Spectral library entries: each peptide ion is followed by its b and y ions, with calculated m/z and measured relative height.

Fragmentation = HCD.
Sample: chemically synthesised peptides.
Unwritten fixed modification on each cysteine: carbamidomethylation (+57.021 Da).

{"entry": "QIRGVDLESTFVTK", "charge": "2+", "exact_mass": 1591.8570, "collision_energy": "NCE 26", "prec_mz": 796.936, "peaks": [[1345.711,856,"b12"],[1246.643,714,"b11"],[1099.574,285,"b10"],[924.504,571,"y8"],[911.495,285,"b8"],[682.377,285,"y6"],[669.368,856,"b6"],[623.825,285,"b11++"],[347.229,285,"y3"],[248.160,999,"y2"],[147.113,428,"y1"]]}

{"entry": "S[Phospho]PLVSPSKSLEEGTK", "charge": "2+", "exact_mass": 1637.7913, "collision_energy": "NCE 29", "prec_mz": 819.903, "peaks": [[1261.663,490,"y12"],[1162.595,999,"y11"],[1075.563,549,"y10"],[978.510,40,"y9"],[891.478,30,"y8"],[763.383,110,"y7"],[736.404,839,"y14++"],[687.877,240,"y13++"],[676.351,30,"y6"],[631.335,160,"y12++"],[581.801,190,"y11++"],[564.243,20,"b5"],[563.267,40,"y5"],[538.285,90,"y10++"],[477.211,160,"b4"],[434.225,100,"y4"],[378.142,430,"b3"],[305.182,120,"y3"],[265.058,20,"b2"],[248.160,30,"y2"],[147.113,60,"y1"]]}

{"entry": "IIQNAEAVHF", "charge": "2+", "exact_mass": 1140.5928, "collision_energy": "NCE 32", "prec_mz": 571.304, "peaks": [[1028.516,80,"y9"],[915.432,390,"y8"],[787.373,470,"y7"],[673.330,240,"y6"],[602.293,210,"y5"],[540.314,30,"b5"],[514.762,30,"y9++"],[473.251,320,"y4"],[469.277,10,"b4"],[458.220,80,"y8++"],[402.214,190,"y3"],[355.234,130,"b3"],[303.145,999,"y2"],[227.175,350,"b2"],[166.086,10,"y1"]]}